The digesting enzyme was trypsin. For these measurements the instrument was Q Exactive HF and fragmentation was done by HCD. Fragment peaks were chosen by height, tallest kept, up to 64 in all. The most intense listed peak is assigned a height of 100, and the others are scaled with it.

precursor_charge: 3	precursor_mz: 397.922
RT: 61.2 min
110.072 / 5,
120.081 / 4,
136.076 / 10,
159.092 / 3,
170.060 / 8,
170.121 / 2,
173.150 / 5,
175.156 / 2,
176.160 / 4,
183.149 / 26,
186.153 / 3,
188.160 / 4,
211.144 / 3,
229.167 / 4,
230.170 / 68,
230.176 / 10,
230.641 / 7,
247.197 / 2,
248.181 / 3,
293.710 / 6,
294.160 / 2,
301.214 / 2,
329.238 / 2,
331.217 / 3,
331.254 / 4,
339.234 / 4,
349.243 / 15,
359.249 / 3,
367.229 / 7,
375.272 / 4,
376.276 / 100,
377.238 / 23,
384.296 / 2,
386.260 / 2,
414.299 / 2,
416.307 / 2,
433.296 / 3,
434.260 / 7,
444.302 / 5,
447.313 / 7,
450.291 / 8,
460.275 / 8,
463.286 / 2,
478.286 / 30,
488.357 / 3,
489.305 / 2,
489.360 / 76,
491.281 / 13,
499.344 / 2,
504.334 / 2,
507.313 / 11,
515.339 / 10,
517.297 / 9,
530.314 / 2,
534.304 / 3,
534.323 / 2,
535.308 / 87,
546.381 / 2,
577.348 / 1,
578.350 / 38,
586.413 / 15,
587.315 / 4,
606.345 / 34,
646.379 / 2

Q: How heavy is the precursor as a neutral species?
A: By the relation M = (m/z − 1.00728) × 3, M is 1190.744 Da.

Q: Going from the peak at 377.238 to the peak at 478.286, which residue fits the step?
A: A difference of 101.048 is observed; it matches threonine (T), residue mass 101.048.

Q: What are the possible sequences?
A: (+229.16)-FTGAPLK(+229.16), probability 98%

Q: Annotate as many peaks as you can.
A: y1 376.28, y2 489.36, y3 586.41, y3^2+ 293.71, b1 377.24, b2 478.29, b3 535.31, b4 606.35, y1-NH3 359.25, b2-H2O 460.28, b3-H2O 517.30, a1 349.24, a2 450.29, a3 507.31, a4 578.35, int PL-CO 183.15, int PL 211.14, imm(F) 120.08, whole tag 230.17

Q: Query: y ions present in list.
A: y1, y2 and y3.